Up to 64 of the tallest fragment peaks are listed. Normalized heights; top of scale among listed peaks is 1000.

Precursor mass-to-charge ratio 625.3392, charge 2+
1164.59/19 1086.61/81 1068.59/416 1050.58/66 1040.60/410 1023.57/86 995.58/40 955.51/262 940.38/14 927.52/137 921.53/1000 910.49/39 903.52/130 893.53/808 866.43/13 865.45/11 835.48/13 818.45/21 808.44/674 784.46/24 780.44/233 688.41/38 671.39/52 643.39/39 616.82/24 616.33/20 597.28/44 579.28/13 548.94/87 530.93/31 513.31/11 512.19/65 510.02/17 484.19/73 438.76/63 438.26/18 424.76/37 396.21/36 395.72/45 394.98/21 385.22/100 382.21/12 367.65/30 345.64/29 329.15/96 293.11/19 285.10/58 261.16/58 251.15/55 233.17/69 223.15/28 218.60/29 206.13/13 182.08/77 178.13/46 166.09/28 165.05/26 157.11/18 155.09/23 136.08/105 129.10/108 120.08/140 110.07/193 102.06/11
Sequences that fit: {"RLDKSAHLFY": 0.99}
Modified residues: none
Calculated mass: 1248.6615 Da
Mass error: +1.9 ppm
Bond coverage: 6 of 9
Taxon: Homo sapiens
Observed mass: 1248.664 Da
Residues whose order the peaks leave open: R1-D3, S5-A6
Fragment ions: 182.08 (y1) | 329.15 (y2) | 865.45 (y7) | 385.22 (b3) | 513.31 (b4) | 671.39 (b6) | 808.44 (b7) | 921.53 (b8) | 1068.59 (b9) | 395.72 (b7-H2O++) | 396.21 (b7-NH3++) | 903.52 (b8-H2O) | 1050.58 (b9-H2O) | 643.39 (a6) | 780.44 (a7) | 893.53 (a8) | 1040.60 (a9) | 616.33 (precursor-H2O++) | 223.15 (internal-HL-CO) | 233.17 (internal-LF-CO) | 251.15 (internal-HL) | 261.16 (internal-LF) | 110.07 (imm(H)) | 120.08 (imm(F)) | 136.08 (imm(Y))

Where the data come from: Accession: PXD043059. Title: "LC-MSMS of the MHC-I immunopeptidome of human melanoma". The sample was taken from Homo sapiens. Sample conditions: extract: MHC class I immunoprecipitated peptides. Enzyme: none (no digestion step). What were the spectra measured on? orbitrap.